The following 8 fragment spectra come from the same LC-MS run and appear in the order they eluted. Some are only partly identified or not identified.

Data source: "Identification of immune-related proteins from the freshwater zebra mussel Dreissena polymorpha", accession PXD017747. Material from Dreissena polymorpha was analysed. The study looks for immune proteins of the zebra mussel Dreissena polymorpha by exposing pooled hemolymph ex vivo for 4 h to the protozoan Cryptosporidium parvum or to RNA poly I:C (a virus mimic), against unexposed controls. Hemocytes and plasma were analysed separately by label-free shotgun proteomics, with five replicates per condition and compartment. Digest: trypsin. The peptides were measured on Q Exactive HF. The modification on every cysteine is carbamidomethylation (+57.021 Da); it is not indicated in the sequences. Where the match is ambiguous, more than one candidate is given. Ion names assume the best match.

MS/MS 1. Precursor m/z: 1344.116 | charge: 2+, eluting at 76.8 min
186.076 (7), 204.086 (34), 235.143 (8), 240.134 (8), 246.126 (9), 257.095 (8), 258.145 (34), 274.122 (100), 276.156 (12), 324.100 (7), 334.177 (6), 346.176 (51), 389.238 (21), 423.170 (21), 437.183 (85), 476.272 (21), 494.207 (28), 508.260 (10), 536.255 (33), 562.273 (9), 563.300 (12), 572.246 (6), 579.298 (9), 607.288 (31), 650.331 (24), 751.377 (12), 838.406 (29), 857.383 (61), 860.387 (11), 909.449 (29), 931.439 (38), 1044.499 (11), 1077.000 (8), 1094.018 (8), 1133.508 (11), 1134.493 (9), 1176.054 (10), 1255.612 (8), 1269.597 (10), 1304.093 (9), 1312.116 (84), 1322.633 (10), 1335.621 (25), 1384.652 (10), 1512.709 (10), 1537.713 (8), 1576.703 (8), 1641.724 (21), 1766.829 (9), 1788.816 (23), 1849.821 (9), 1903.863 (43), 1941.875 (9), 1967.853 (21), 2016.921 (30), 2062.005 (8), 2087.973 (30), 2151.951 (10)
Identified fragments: 246.126 is a2+, 258.145 is y2-H2O+, 274.122 is b2+, 276.156 is y2+, 324.100 is internal-CY, 334.177 is internal-YVA, 389.238 is y3+, 423.170 is internal-CYV, 437.183 is b3+, 476.272 is y4+, 494.207 is internal-CYVA, 508.260 is a4+, 536.255 is b4+, 563.300 is y5+, 579.298 is a5+, 607.288 is b5+, 650.331 is y6+, 751.377 is y7+, 838.406 is y8+, 857.383 is b7+, 909.449 is y9+, 1133.508 is b9+, 1312.116 is precursor-CH4SO++, 1335.621 is precursor-NH3++, 1537.713 is y14-NH3+, 1766.829 is y16-CH4SO+, 1849.821 is b15+, 1967.853 is y17+, 2016.921 is y18-CH4SO+, 2087.973 is y19-CH4SO+, 2151.951 is y19+
Likeliest peptide: LCYVALDFEQEM(+15.99)QIASTSSSLEK and a sodium ion in place of a proton (+21.982 Da), position not fixed by the fragments
Match probability: 90%
Precursor neutral mass: 2686.217 Da

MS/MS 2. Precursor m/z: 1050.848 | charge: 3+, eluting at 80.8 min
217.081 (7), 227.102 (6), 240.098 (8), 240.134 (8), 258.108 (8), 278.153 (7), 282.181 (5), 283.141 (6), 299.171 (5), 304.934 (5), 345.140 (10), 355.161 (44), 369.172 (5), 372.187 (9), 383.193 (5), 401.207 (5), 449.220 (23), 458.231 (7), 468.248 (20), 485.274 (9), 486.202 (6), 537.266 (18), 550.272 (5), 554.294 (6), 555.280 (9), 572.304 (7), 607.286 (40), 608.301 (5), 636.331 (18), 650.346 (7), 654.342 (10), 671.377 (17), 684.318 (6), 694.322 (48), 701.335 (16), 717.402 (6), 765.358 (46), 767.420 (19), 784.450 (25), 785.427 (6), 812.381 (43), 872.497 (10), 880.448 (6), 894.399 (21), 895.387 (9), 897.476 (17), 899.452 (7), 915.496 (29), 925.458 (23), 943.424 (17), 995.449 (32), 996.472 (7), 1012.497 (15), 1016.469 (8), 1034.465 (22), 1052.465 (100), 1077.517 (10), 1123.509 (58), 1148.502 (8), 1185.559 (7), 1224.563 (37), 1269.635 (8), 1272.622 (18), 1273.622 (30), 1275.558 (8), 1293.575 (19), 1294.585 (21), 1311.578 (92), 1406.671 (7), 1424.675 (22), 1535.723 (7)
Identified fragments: 217.081 is internal-SE, 240.098 is internal-EQ-H2O, 240.134 is internal-PAA, 258.108 is internal-EQ, 278.153 is y2+, 282.181 is b3-H2O+, 345.140 is internal-SEQ, 355.161 is internal-PAAD, 372.187 is internal-AEK(+43.01), 449.220 is y4+, 468.248 is internal-PAADL, 485.274 is internal-LAEK(+43.01), 550.272 is y5+, 555.280 is internal-PAADLS, 607.286 is y6+, 654.342 is b6-NH3+, 671.377 is b6+, 694.322 is y7+, 765.358 is y8+, 767.420 is b7-NH3+, 784.450 is b7+, 894.399 is y9+, 897.476 is b8-H2O+, 915.496 is b8+, 995.449 is y10+, 1034.465 is y21++, 1052.465 is y11+, 1123.509 is y12+, 1224.563 is y13+, 1269.635 is b12+, 1272.622 is b25++, 1293.575 is y14-H2O+, 1294.585 is y14-H2O+ iso1, 1311.578 is y14+, 1406.671 is y15-H2O+, 1424.675 is y15+, 1535.723 is y16-NH3+
Likeliest peptide: VSLAEK(+43.01)IMPAADLSEQISTAGTEASGTGNMK
Match probability: 90%
Chemical formula: C130H220N36O50S2
Calculated mass: 3149.5220 Da
Intensity explained: 71%
Precursor neutral mass: 3149.522 Da

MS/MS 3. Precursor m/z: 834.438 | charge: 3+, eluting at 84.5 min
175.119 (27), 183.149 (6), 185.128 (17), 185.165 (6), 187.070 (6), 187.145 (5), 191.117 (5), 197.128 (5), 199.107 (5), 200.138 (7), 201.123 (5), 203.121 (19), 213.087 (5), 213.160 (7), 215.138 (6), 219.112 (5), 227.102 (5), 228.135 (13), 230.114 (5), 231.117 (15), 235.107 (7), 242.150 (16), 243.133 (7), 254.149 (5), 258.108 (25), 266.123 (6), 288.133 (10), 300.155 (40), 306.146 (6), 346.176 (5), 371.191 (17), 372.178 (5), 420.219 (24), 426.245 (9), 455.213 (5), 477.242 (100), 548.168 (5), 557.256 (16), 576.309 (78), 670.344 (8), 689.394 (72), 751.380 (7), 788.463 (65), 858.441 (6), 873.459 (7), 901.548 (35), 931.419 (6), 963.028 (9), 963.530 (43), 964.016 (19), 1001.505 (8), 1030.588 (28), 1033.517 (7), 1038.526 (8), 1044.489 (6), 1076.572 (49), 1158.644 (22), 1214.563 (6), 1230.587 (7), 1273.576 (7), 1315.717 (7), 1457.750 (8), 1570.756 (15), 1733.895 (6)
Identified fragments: 175.119 is y1+, 185.165 is internal-IV-CO, 187.070 is internal-GE, 203.121 is a2+, 213.160 is internal-IV, 215.138 is internal-EI-CO, 230.114 is internal-QE-CO, 231.117 is b2+, 242.150 is internal-IQ, 243.133 is internal-EI, 258.108 is internal-QE, 300.155 is internal-IGE, 346.176 is y3-NH3+, 371.191 is internal-EIQ, 420.219 is y4+, 477.242 is y5+, 576.309 is y6+, 689.394 is y7+, 788.463 is y8+, 901.548 is y9+, 931.419 is b8+, 1030.588 is y10+, 1158.644 is y11+
Likeliest peptide: VMEDGDLK(+43.01)IGEIQEIVLVGGSTR
Match probability: 90%
Chemical formula: C106H181N29O38S
Calculated mass: 2500.2843 Da
Intensity explained: 62%
Precursor neutral mass: 2500.292 Da

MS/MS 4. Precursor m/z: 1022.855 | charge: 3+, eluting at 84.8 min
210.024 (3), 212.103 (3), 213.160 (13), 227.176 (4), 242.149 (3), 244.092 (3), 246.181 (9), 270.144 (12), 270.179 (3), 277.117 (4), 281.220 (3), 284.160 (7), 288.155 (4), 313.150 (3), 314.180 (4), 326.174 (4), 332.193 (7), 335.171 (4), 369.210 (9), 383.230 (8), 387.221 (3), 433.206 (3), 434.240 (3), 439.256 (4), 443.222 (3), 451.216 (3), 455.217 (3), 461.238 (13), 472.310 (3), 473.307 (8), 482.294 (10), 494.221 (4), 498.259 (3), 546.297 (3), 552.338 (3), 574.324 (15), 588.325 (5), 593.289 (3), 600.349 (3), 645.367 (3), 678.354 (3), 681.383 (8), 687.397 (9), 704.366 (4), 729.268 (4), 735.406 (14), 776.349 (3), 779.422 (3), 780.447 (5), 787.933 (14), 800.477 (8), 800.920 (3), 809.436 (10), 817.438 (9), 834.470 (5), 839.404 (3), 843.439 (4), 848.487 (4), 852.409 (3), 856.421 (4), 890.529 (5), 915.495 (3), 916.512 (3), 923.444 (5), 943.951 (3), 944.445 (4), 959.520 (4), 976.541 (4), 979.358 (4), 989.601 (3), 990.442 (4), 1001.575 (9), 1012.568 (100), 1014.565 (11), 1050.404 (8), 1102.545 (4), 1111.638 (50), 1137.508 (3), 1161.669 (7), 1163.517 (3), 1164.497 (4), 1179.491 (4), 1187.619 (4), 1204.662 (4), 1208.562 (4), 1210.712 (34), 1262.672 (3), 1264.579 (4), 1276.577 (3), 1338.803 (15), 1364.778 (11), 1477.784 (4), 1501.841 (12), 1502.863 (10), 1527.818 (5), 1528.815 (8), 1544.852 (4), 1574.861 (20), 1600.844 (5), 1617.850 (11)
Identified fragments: 246.181 is y2+, 284.160 is b3-H2O+, 433.206 is b4+, 473.307 is y4+, 574.324 is y9++, 588.325 is y5+, 735.406 is y6+, 800.920 is y14-NH3++, 809.436 is y14++, 848.487 is y7+, 959.520 is y8-NH3+, 976.541 is y8+, 990.442 is b9+, 1137.508 is b10+, 1187.619 is y10-NH3+, 1204.662 is y10+, 1208.562 is b11+, 1600.844 is y14-NH3+, 1617.850 is y14+
Likeliest peptide: VTTMDAELEFAIQPNTTGK(+43.01)QLFDQVVK
Match probability: 50%
Not ruled out: other (50%)
Precursor neutral mass: 3065.543 Da

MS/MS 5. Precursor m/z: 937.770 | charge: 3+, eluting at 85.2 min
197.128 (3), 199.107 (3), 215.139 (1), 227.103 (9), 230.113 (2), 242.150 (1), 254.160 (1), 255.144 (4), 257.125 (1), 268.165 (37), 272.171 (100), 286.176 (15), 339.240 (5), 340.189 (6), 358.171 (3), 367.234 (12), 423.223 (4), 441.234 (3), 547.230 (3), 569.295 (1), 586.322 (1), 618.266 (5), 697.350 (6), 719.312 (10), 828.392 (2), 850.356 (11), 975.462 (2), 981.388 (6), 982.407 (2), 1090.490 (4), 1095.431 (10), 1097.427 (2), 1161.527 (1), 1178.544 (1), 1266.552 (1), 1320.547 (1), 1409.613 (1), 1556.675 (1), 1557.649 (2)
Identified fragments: 197.128 is internal-VP, 199.107 is internal-PE-CO, 215.139 is internal-LT, 227.103 is internal-PE, 230.113 is internal-TQ, 254.160 is y2-H2O+, 255.144 is y2-NH3+, 257.125 is internal-QQ, 268.165 is b3-H2O+, 272.171 is y2+, 286.176 is b3+, 340.189 is internal-PEL, 358.171 is internal-TQQ, 367.234 is b4-H2O+, 441.234 is internal-PELT, 547.230 is y4+, 569.295 is internal-PELTQ, 618.266 is y5+, 697.350 is internal-PELTQQ, 719.312 is y6+, 850.356 is y7+, 981.388 is y8+, 1095.431 is y9+, 1266.552 is y10+, 1320.547 is y11-NH3+
Likeliest peptide: ALTVPELTQQMFDAK(+43.01)NMMTACDPR
Match probability: 35%
Not ruled out: other (65%)
Precursor neutral mass: 2810.288 Da

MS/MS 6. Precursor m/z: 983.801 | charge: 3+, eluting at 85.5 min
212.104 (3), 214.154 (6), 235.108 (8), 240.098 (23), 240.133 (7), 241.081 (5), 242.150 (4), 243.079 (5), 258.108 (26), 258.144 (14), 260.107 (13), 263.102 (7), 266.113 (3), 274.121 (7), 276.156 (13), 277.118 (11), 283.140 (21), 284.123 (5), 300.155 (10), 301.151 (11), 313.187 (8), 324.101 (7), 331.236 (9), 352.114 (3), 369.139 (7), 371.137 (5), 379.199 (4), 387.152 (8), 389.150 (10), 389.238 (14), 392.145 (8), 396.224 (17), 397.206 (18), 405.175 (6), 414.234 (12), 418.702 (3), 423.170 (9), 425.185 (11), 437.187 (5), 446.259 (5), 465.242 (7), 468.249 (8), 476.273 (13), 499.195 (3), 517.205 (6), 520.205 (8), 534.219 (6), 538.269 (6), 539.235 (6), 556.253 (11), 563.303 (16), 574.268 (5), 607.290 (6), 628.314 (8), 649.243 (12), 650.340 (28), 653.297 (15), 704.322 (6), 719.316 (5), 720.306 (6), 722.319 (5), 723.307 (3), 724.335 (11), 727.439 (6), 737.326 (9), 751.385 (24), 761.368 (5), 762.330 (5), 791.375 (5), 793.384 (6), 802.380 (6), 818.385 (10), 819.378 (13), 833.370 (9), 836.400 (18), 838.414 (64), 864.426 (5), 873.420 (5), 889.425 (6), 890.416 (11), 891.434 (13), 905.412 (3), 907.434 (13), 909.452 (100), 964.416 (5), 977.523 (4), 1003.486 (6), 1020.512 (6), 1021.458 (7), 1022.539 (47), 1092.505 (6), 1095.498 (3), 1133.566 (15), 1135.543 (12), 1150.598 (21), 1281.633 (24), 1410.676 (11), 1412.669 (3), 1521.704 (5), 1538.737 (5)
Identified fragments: 214.154 is internal-QI-CO, 235.108 is internal-DF-CO, 240.098 is internal-EQ-H2O, 242.150 is internal-QI, 258.108 is internal-EQ, 258.144 is y2-H2O+, 260.107 is internal-MQ, 263.102 is internal-DF, 274.121 is internal-LC, 276.156 is y2+, 277.118 is internal-FE, 283.140 is b2-H2O+, 284.123 is b2-NH3+, 300.155 is internal-ALD, 301.151 is b2+, 313.187 is internal-QIA, 324.101 is internal-CY, 369.139 is internal-EQE-H2O, 371.137 is internal-QEM-H2O, 387.152 is internal-EQE, 389.150 is internal-QEM, 389.238 is y3+, 392.145 is internal-DFE, 396.224 is b3-H2O+, 397.206 is b3-NH3+, 405.175 is internal-FEQ, 414.234 is b3+, 418.702 is b6++, 423.170 is internal-CYV, 437.187 is internal-LCY, 476.273 is y4+, 517.205 is internal-QEMQ, 520.205 is internal-DFEQ, 534.219 is internal-FEQE, 556.253 is b4-H2O+, 563.303 is y5+, 574.268 is b4+, 650.340 is y6+, 719.316 is b5-H2O+, 720.306 is b5-NH3+, 737.326 is b5+, 751.385 is y7+, 818.385 is b6-H2O+, 819.378 is b6-NH3+, 836.400 is b6+, 838.414 is y8+, 889.425 is b7-H2O+, 890.416 is b7-NH3+, 891.434 is y9-H2O+, 907.434 is b7+, 909.452 is y9+, 1003.486 is b8-NH3+, 1020.512 is b8+, 1022.539 is y10+, 1133.566 is y11-NH3+, 1135.543 is b9+, 1150.598 is y11+, 1281.633 is y12+, 1410.676 is y13+, 1521.704 is b12-H2O+, 1538.737 is y14+
Likeliest peptide: EK(+43.01)LCYVALDFEQEMQIASTSSSLEK
Match probability: 85%
Not ruled out: (+43.01)-EKLCYVALDFEQEMQIASTSSSLEK (5%)
Too few site-determining ions to place the modification firmly.
Chemical formula: C126H201N31O46S2
Calculated mass: 2948.3783 Da
Intensity explained: 79%
Precursor neutral mass: 2948.381 Da

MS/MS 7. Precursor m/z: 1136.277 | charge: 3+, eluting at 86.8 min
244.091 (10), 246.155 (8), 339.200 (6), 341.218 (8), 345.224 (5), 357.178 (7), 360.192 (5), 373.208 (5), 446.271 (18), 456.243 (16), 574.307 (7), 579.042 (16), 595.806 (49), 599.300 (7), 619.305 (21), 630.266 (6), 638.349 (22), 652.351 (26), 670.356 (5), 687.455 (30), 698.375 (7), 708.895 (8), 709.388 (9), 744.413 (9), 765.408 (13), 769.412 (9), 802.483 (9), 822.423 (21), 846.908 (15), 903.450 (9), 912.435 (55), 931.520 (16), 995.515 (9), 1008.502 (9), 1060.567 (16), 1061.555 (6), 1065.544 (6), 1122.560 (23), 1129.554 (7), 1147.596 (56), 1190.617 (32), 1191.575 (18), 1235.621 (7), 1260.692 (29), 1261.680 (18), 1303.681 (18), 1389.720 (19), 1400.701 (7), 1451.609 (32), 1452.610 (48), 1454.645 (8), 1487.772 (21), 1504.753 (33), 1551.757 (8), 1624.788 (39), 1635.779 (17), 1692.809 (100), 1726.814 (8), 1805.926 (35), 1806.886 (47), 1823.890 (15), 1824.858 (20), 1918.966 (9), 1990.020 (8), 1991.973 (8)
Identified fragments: 244.091 is internal-QD, 246.155 is y2+, 341.218 is b3+, 345.224 is y3+, 357.178 is internal-LQD, 446.271 is y4+, 456.243 is b4+, 574.307 is y10++, 595.806 is b10++, 619.305 is b5+, 652.351 is b11++, 687.455 is y6+, 708.895 is b12++, 744.413 is b13++, 802.483 is y7+, 846.908 is y15++, 903.450 is y16++, 931.520 is y8+, 995.515 is y18++, 1060.567 is y9+, 1147.596 is y10+, 1190.617 is b10+, 1260.692 is y11+, 1303.681 is b11+, 1389.720 is y12+, 1504.753 is y13+, 1635.779 is y14+, 1692.809 is y15+, 1805.926 is y16+, 1918.966 is y17+, 1990.020 is y18+
Likeliest peptide: VLQDYKSLQDIIAILGMDELSEEDKLTVAR as its M+1 isotope
Match probability: 90%
Chemical formula: C149H249N37O51S
Calculated mass: 3404.7749 Da
Intensity explained: 55%
Precursor neutral mass: 3405.809 Da (M+1 peak)

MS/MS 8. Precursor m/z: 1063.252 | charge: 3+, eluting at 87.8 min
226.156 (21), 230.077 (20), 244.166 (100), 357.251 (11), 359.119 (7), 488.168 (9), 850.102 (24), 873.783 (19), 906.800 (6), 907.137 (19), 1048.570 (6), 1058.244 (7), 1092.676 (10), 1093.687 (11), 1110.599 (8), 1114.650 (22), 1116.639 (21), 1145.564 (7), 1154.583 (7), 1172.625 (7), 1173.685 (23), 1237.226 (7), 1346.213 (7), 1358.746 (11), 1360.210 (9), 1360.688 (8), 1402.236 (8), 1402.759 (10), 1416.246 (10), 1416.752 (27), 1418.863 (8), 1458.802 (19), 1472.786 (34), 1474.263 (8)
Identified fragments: 226.156 is y2-H2O+, 230.077 is b2+, 244.166 is y2+, 357.251 is y3+, 359.119 is b3+, 488.168 is b4+, 1092.676 is y10+, 1093.687 is y10+ iso1, 1116.639 is y22++, 1145.564 is b22-NH3++, 1237.226 is y24++, 1416.246 is b27++, 1416.752 is b27++ iso1, 1418.863 is y14+, 1472.786 is b28++
Likeliest peptide: NDEELNKLLSGVTIS(+27.99)QGGVLPNIQAVLLPK
Match probability: 15%
Not ruled out: NDEELNKLLS(+27.99)GVTISQGGVLPNIQAVLLPK (15%); NDEELNKLLSGVT(+27.99)ISQGGVLPNIQAVLLPK (10%); other (60%)
Too few site-determining ions to place the modification firmly.
Precursor neutral mass: 3186.734 Da